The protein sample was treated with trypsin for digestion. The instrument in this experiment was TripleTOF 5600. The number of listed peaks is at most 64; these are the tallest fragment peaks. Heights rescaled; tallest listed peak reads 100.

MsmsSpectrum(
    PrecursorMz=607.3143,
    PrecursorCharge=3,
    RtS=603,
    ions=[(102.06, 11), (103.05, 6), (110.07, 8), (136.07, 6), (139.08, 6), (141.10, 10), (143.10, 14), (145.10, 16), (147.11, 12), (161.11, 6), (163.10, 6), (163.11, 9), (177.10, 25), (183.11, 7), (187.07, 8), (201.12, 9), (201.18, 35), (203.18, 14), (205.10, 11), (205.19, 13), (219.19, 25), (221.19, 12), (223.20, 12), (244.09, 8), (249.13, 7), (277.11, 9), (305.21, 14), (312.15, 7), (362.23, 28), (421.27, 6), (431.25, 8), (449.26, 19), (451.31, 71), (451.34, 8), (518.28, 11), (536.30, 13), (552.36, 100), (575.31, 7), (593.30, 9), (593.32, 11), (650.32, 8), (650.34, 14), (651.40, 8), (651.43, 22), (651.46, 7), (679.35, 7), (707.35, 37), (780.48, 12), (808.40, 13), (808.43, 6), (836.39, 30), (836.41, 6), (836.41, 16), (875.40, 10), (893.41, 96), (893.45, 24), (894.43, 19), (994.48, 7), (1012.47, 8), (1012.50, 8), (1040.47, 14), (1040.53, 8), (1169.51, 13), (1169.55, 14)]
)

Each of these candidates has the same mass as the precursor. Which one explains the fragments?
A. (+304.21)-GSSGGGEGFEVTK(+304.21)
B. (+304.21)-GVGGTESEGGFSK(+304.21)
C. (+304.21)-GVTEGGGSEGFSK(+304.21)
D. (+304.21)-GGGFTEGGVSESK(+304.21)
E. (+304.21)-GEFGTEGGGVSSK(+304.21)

Candidate A: (+304.21)-GSSGGGEGFEVTK(+304.21). Ion matches (b and y): 13 for A, 2 for B, 2 for C, 2 for D and 2 for E.

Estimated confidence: almost certain
Explained peaks: y2 (552.36); b8 (893.41); y1 (451.31); b6 (707.35); b1 (362.23); int GF-CO (177.10); y3 (651.43); b2 (449.26); b5 (650.34); b9 (1040.47); b10 (1169.55); cleaved tag (305.21); b3 (536.30); a7 (808.40); y4 (780.48); int GF (205.10); imm. E (102.06); b3-H2O (518.28); b4 (593.32); b8-H2O (875.40); int VT (201.12); int FE (277.11); int GE (187.07); b2-H2O (431.25); int GGE (244.09); int VT-H2O (183.11); b4-H2O (575.31); b7 (836.41); a2 (421.27)